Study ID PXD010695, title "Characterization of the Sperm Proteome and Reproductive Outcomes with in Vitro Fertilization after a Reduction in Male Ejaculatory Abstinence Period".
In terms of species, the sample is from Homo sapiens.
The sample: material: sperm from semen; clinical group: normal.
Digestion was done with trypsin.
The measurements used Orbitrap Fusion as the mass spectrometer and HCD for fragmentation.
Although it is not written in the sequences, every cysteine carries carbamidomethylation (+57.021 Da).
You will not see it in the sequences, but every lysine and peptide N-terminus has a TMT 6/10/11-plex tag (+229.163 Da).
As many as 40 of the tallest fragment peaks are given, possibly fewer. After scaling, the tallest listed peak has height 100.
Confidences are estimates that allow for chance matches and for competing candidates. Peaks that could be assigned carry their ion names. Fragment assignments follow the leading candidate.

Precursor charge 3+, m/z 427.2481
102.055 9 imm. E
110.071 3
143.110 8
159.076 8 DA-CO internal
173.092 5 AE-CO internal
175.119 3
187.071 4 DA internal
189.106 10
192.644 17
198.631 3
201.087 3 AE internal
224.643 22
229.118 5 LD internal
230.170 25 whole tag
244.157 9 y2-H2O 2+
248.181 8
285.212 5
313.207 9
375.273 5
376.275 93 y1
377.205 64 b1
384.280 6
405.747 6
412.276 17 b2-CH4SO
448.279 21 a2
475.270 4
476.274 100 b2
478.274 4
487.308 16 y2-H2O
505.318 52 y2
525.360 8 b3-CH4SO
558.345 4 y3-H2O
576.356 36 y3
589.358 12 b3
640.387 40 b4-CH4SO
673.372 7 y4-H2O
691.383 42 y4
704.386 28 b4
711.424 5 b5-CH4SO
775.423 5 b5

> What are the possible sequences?
M[Oxidation]VLDAEK
Confidence: secure, 99%